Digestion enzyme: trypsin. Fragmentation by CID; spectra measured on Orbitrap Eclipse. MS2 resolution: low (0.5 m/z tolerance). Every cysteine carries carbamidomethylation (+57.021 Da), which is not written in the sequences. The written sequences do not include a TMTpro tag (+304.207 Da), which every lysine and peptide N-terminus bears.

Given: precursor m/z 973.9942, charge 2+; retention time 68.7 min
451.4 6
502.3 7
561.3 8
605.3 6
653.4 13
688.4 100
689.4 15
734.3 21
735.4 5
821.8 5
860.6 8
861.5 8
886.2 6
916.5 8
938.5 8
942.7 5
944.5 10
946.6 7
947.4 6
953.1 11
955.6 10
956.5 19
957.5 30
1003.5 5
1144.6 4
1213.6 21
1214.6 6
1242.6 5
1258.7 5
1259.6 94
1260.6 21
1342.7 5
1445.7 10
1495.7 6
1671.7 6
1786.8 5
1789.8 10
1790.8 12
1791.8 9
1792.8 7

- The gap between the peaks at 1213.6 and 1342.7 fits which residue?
  It works out to 129.1, which fits glutamate (E) (residue mass 129.0).

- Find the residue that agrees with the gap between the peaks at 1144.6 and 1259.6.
  The gap comes to 115.0. The residue that fits is aspartate (D), residue mass 115.0.

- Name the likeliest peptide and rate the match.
  GNEEPLSLDWPETR [secure]

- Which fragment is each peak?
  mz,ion
502.3,y4
605.3,b3
688.4,y5
689.4,y5 13C
734.3,b4
735.4,b4 13C
916.5,y7 or a6
944.5,b6
1144.6,b8
1213.6,y10
1214.6,y10 13C
1242.6,b9-NH3
1259.6,b9
1260.6,b9 13C
1342.7,y11
1445.7,b10
1671.7,b12

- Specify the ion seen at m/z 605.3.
  m/z 605.3 is identified as b3, representing the first 3 residues (GNE), charge 1+.